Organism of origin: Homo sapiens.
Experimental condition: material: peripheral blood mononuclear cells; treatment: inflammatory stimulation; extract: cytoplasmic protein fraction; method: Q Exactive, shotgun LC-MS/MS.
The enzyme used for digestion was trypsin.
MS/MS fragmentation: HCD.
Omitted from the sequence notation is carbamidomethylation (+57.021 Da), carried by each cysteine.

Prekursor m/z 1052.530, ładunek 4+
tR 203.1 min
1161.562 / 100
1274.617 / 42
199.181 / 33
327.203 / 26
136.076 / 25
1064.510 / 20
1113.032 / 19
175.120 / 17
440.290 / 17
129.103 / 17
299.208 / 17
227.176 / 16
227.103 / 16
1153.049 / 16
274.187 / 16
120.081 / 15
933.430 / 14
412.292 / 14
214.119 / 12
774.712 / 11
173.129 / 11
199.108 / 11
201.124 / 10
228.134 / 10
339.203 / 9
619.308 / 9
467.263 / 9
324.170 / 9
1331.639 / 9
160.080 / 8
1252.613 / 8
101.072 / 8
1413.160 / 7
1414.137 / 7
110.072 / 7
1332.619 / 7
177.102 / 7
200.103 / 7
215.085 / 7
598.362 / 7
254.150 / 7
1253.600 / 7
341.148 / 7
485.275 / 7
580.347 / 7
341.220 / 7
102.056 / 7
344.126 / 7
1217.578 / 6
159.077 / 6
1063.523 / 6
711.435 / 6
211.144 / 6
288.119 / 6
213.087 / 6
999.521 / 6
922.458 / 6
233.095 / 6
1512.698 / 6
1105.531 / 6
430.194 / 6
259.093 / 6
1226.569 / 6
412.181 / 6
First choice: ILGGVISAISEAAAQYNPEPPPPRTHYSNIEANESEEVR selected as M+1 (90%)
Mods: none
Cleavages seen: 15 of 38
Protein's organism: Homo sapiens
Stretches of unproven order: I6-A8, I9-A13, A14-Q15, P18-E19, P22-E31, A32-E34, S35-E37
Annotation:
- 101.072: Q immonium
- 102.056: E immonium
- 110.072: H immonium
- 136.076: Y immonium
- 159.077: int SA
- 173.129: int IS-CO
- 175.120: y1
- 199.108: int PE-CO
- 199.181: a2
- 200.103: int AQ
- 201.124: int IS
- 214.119: int GGV
- 227.103: int PE
- 227.176: b2
- 228.134: int NI
- 259.093: int EE
- 274.187: y2
- 288.119: int SEA
- 327.203: int LGGV
- 341.148: int NPE
- 341.220: b4
- 412.292: a5
- 440.290: b5
- 619.308: y5
- 711.435: b8
- 774.712: y20^3+
- 933.430: y8
- 1064.510: y18^2+
- 1113.032: y19^2+
- 1153.049: y20-NH3^2+
- 1161.562: y20^2+
- 1217.578: y21-NH3^2+
- 1274.617: y22^2+
- 1331.639: y23^2+
- 1413.160: y24^2+
- 1512.698: y26^2+